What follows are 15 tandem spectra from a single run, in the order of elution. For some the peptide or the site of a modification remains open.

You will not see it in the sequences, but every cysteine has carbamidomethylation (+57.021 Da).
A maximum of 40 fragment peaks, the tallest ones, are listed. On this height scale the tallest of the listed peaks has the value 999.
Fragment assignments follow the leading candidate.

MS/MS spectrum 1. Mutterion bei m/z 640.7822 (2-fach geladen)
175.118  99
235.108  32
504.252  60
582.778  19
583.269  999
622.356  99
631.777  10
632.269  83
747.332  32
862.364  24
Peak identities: 175.12 (y1), 504.25 (y5), 747.33 (y7), 862.36 (y8), 583.27 (y10^2), 235.11 (a2), 631.78 (precursor-H2O^2), 632.27 (precursor-NH3^2)
Rank 1: DFRN(deam)NEGGQSR
P(correct): 0.95
Other possibilities: none
Mass error: -3.4 ppm; Bond coverage: 5 of 10; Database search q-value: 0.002

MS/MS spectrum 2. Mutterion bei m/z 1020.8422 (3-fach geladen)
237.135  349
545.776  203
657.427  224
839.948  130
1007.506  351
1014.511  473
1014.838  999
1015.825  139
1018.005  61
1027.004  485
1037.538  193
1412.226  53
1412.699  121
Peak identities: 545.78 (y8^2), 1027.00 (y18^2), 1412.23 (y25^2), 237.14 (b2), 1007.51 (b9), 839.95 (y14-H2O^2), 1018.01 (y18-H2O^2), 1014.51 (precursor-H2O^3), 1014.84 (precursor-NH3^3)
Rank 1: HVEVQVLSDGQGNAIHLGDRDCSLQRR with an M+1 precursor
P(correct): 0.60
Other possibilities: another sequence or form 0.40

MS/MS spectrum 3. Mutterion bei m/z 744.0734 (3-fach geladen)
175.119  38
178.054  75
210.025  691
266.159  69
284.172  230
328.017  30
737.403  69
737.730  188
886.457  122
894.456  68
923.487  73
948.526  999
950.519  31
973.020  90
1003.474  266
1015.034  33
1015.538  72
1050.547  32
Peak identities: 284.17 (y2), 894.46 (y15^2), 1015.03 (y17^2), 1050.55 (y18^2), 923.49 (b16^2), 973.02 (b17^2), 266.16 (y2-H2O), 737.40 (precursor-H2O^3), 737.73 (precursor-NH3^3), 1015.54 (y17^2+i)
Rank 1: KALQYVVDNDRESLTLVHK with an M+2 precursor
P(correct): 0.75
Other possibilities: KALQYVVDNDRESLTIVHK with an M+2 precursor 0.10

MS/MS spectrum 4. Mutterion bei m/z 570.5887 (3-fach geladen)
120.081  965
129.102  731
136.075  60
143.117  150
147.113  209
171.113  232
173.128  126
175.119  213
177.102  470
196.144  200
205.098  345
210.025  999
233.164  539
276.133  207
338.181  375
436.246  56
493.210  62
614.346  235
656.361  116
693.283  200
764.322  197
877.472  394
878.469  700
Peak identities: 147.11 (y1), 493.21 (y4), 693.28 (y6), 764.32 (y7), 205.10 (b2), 276.13 (b3), 129.10 (y1-H2O), 177.10 (a2), 120.08 (imm F)
Rank 1: GFAVDTPEQAAEACDK with an M+1 precursor
P(correct): 0.90
Other possibilities: none
Bond coverage: 6 of 15; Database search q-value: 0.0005

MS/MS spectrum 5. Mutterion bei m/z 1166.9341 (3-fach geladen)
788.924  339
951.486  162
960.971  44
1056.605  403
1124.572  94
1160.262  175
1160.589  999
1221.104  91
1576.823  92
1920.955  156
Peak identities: 1056.61 (y9), 1576.82 (y14), 788.92 (y14^2), 1124.57 (y21^2), 1920.96 (b17), 960.97 (b17^2), 1221.10 (b22^2), 1160.26 (precursor-H2O^3), 1160.59 (precursor-NH3^3)
Rank 1: QRVIHVYTHDSIGLGEDGPTHQPIEQLTSLR with an M+2 precursor
P(correct): 0.60
Other possibilities: another sequence or form 0.40

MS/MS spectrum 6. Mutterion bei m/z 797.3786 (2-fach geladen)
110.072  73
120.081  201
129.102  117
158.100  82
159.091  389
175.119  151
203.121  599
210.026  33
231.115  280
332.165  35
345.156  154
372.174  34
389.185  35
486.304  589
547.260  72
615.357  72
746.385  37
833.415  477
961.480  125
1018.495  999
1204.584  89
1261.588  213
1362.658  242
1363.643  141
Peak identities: 175.12 (y1), 486.30 (y4), 615.36 (y5), 746.39 (y6), 833.42 (y7), 961.48 (y8), 1018.50 (y9), 1204.58 (y10), 1261.59 (y11), 1362.66 (y12), 231.12 (b2), 332.17 (b3), 389.19 (b4), 203.12 (a2), 345.16 (int(TGW)), 159.09 (imm W)
Rank 1: MVTGWGQSMEPTIR with an M+1 precursor
P(correct): 0.99
Other possibilities: none
Bond coverage: 10 of 13; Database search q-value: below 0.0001

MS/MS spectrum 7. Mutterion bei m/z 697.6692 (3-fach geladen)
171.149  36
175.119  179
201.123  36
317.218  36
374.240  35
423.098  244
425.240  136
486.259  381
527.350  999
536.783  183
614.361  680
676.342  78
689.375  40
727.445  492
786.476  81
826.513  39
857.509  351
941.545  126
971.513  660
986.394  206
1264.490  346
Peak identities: 175.12 (y1), 614.36 (y6), 727.45 (y7), 826.51 (y8), 941.55 (y9), 986.39 (b10), 1264.49 (b12)
Rank 1: HGQASFGADDYDVLSPVGVR with an M+1 precursor
P(correct): 0.90
Other possibilities: none
Bond coverage: 6 of 19; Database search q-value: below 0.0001

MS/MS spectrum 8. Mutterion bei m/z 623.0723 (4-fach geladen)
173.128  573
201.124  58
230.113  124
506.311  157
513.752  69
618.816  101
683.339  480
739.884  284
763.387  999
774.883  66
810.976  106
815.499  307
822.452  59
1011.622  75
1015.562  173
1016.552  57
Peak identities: 763.39 (y19^3), 201.12 (b2), 618.82 (b11^2), 173.13 (a2)
Rank 1: TVSGNLREHELAFLFGEEQRR with an M+1 precursor
P(correct): 0.30
Other possibilities: another sequence or form 0.70

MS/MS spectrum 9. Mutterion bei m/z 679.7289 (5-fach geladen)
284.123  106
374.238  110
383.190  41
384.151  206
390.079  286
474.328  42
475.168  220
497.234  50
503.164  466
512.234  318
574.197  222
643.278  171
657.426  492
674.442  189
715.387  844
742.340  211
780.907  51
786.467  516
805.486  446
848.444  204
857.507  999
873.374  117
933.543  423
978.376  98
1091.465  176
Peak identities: 474.33 (y4), 674.44 (y6), 805.49 (y7), 933.54 (y8), 715.39 (y13^2), 780.91 (y14^2), 978.38 (b9), 1091.47 (b10), 284.12 (int(PEG)), 383.19 (int(PEGV)), 384.15 (int(PGDN)), 497.23 (int(PGDNI)), 512.23 (int(PEGVE)), 643.28 (int(PEGVEM))
Rank 1: TTDVTGNCELPEGVEMVMPGDNIQMTVTLIK with an M+2 precursor
P(correct): 0.90
Other possibilities: none
Bond coverage: 8 of 30; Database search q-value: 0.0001

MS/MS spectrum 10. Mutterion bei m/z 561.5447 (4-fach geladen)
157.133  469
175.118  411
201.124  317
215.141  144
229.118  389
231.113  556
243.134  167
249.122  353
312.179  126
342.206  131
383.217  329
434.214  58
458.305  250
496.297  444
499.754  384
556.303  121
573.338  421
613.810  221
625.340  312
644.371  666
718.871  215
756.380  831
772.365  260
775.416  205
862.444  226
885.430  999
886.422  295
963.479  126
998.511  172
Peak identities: 175.12 (y1), 312.18 (y2), 383.22 (y3), 496.30 (y4), 625.34 (y5), 756.38 (y6), 885.43 (y7), 998.51 (y8), 499.75 (y8^2), 556.30 (y9^2), 613.81 (y10^2), 434.21 (y7-H2O^2), 772.37 (b7-H2O), 886.42 (b8-NH3), 249.12 (a2), 201.12 (int(LD-CO)), 215.14 (int(EL-CO)), 229.12 (int(LD)), 243.13 (int(EL))
Rank 1: EFQGKAELLDLLEMELAHR with an M+1 precursor
P(correct): 0.95
Other possibilities: DFQAKAELLDLLEMELAHR with an M+1 precursor 0.05
Bond coverage: 10 of 18; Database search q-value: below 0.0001

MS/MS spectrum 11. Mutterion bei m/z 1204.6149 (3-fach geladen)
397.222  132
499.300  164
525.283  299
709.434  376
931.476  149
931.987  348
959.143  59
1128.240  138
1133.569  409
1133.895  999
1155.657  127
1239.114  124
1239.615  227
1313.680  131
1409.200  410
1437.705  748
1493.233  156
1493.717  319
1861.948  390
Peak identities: 499.30 (y4), 709.43 (y6), 1861.95 (y16), 931.48 (y16^2), 1239.11 (y22^2), 1409.20 (y25^2), 1437.71 (y26^2), 1493.23 (y27-NH3^2), 397.22 (int(PLW)), 525.28 (int(PLWQ)), 1239.62 (y22^2+i)
Rank 1: IVPLWQGPGWNADMALPYEALDAQHQPLPVQR with an M+1 precursor
P(correct): 0.60
Other possibilities: another sequence or form 0.40

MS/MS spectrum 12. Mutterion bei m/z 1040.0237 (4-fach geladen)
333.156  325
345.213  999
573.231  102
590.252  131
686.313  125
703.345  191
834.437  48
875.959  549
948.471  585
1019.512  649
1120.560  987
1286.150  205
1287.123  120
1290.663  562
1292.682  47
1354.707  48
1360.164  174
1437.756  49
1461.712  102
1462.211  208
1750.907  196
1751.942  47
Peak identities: 345.21 (y3), 834.44 (y7), 948.47 (y8), 1019.51 (y9), 1120.56 (y10), 1290.66 (y12), 1437.76 (y13), 333.16 (b3), 590.25 (b6), 703.35 (b7), 1286.15 (b24^2), 1461.71 (b27^2), 573.23 (b6-NH3), 686.31 (b7-NH3), 1462.21 (b27^2+i)
Rank 1: ANFADAIYLDPLTHTKIEEVGSANFFGITANNEFVTPK with an M+2 precursor
P(correct): 0.70
Other possibilities: ANFADAIYLDPLTHTKIEEVGSAN(deam)FFGITANNEFVTPK with an M+1 precursor 0.20

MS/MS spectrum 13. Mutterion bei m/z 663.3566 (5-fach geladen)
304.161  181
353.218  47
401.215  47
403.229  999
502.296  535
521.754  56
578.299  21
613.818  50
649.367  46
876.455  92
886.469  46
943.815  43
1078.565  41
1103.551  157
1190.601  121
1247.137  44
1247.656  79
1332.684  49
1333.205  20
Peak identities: 304.16 (y2), 403.23 (y3), 502.30 (y4), 649.37 (y5), 876.46 (y16^2), 353.22 (b4-H2O)
Rank 1: AVISLEDVDTIYKIPGVLHAQGLDDFVVER with an M+1 precursor
P(correct): 0.60
Other possibilities: another sequence or form 0.40

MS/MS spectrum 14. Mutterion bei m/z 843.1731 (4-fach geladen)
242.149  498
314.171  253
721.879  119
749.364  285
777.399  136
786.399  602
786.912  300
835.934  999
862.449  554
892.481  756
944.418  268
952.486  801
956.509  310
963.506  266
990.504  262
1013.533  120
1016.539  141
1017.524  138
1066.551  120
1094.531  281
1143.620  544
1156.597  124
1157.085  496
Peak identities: 1016.54 (y9), 721.88 (y13^2), 786.40 (y14^2), 835.93 (y15^2), 892.48 (y16^2), 956.51 (y17^2), 1156.60 (y21^2), 242.15 (b2), 944.42 (b8), 777.40 (y14-H2O^2)
Rank 1: LQQADSDWIDDGLQLVEQGQLGDGLKEELR with an M+1 precursor
P(correct): 0.90
Other possibilities: none
Bond coverage: 9 of 29; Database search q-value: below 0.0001

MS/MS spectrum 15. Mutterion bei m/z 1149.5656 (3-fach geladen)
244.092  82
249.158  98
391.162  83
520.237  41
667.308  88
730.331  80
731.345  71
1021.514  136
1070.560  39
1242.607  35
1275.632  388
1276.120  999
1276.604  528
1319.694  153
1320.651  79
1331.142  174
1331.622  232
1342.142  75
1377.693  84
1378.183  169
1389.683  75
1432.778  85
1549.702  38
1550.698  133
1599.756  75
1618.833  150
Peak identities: 1021.51 (y10), 1319.69 (y13), 1432.78 (y14), 1618.83 (y15), 1275.63 (y23^2), 520.24 (b4), 667.31 (b5), 1331.14 (y24-NH3^2), 249.16 (a2), 391.16 (int(DQF))
Rank 1: YIDQFVQPENYEEGIWLNALSESLEGSGKK with an M+3 precursor
P(correct): 0.50
Other possibilities: YIDQFVQPENYEEGIWLNALSDSLEGSAKK with an M+3 precursor 0.05; another sequence or form 0.45

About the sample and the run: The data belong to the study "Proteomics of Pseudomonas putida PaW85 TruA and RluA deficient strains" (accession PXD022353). Biological source: Pseudomonas putida KT2440. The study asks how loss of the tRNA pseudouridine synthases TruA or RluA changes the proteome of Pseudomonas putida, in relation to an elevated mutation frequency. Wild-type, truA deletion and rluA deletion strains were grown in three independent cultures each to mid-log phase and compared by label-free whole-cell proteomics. Experimental condition: strain: PaW85 (KT2440 isogenic); material: whole cells; genotype: wild type; medium: M9 glucose + casamino acids; time: mid-log phase. Proteins were proteolysed with trypsin. MS/MS acquired on LTQ Orbitrap XL.